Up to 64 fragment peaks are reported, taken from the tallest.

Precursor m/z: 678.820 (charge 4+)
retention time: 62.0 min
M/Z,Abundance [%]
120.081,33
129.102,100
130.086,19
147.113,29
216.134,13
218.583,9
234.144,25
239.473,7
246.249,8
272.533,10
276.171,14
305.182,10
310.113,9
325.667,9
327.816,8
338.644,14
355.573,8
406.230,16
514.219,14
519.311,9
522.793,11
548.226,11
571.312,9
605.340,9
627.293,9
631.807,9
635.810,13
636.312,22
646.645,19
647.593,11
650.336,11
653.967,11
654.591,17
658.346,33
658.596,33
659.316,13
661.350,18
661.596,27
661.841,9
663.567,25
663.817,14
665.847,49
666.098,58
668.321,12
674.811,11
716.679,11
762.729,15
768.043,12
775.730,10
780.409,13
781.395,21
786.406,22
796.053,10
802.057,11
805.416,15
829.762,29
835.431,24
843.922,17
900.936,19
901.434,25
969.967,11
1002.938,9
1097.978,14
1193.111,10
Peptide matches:
#1 (carb)-EHTHQVHDMQLSRDGTMFITASK (good)
Modifications: carbamylation on the N-terminus
Monoisotopic mass: 2711.2544 Da
Intensity explained: 35%
Cleavages seen: 13 of 22
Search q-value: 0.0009
Organism: Trichoplusia ni
Neutral mass: 2711.251 Da
Stretches of unproven order: M9-F18
What each peak is: {"Imm-F": 120.081, "y1-H2O": 129.102, "y1-NH3": 130.086, "y1": 147.113, "y2-H2O": 216.134, "y2": 234.144, "y3": 305.182, "b2": 310.113, "b5++": 338.644, "y4": 406.230, "b8++": 514.219, "y5": 519.311, "b4": 548.226, "y22++++": 635.810, "y17+++": 646.645, "y20+++": 768.043, "y16++": 900.936, "y16++ 13C": 901.434}

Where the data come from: The sample material stems from Trichoplusia ni. Experimental condition: strain: High Five cells; material: purified recombinant human UBR4/KCMF1/CALM1 complex with copurified insect proteins; extract: HisTrap affinity and size-exclusion purification. Enzyme used for proteolysis: trypsin. The instrument in this experiment was Orbitrap Exploris 480; ions were fragmented by HCD.